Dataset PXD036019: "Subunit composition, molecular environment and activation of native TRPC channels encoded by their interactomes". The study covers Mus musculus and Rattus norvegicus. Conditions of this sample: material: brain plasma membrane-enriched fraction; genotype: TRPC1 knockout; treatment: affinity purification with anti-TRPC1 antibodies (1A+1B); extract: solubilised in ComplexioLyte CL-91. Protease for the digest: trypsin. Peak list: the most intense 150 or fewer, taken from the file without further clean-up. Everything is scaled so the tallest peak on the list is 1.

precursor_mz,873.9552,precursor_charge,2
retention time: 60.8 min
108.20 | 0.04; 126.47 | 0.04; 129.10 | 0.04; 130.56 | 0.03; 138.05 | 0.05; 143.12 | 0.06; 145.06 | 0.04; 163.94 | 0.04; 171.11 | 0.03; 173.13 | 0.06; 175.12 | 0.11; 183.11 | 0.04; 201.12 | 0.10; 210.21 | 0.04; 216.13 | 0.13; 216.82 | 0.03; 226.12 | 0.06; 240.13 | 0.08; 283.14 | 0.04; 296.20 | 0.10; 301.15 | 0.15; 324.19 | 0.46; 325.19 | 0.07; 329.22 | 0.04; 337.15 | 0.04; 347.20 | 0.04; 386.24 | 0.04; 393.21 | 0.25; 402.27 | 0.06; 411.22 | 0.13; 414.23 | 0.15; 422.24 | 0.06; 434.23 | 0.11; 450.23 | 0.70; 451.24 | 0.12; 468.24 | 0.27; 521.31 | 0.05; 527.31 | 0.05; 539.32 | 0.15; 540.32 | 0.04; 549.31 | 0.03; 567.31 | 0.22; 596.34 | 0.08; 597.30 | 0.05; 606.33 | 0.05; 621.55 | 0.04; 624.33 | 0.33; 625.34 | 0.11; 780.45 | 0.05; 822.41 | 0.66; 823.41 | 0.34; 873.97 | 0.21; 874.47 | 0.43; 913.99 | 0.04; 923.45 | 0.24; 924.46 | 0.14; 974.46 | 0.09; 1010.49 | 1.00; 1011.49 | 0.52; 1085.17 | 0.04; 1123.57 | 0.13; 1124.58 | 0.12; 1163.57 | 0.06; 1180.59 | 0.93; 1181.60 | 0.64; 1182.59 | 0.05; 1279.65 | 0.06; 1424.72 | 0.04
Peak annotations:
143.12 GI-CO internal
145.06 SG internal
171.11 GI internal
173.13 IS-CO internal
175.12 y1
183.11 a2
201.12 IS internal
226.12 PQ internal
296.20 a3
301.15 SGVG internal
324.19 b3
325.19 b3 iso1
347.20 y3
393.21 b4-H2O
411.22 b4
434.23 y4
450.23 b5-H2O
451.24 b5-H2O iso1
468.24 b5
539.32 a6
540.32 a6 iso1
549.31 b6-H2O
567.31 b6
596.34 a7
597.30 y5
606.33 b7-H2O
624.33 b7
625.34 b7 iso1
822.41 y7
823.41 y7 iso1
923.45 y8
924.46 y8 iso1
1010.49 y9
1011.49 y9 iso1
1123.57 y10
1124.58 y10 iso1
1163.57 y11-NH3
1180.59 y11
1181.60 y11 iso1
1182.59 y11 iso2
1279.65 y12
Possible sequences:
- (pyro)-QVISGVGISTPQYSTAR: almost certain
PTMs: cyclisation to pyroglutamate on the N-terminus | Precursor mass error: +0.6 ppm | Matched intensity: 82% | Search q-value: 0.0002 | Order taken from the database: Q1-I3, P11-Q12, T15-A16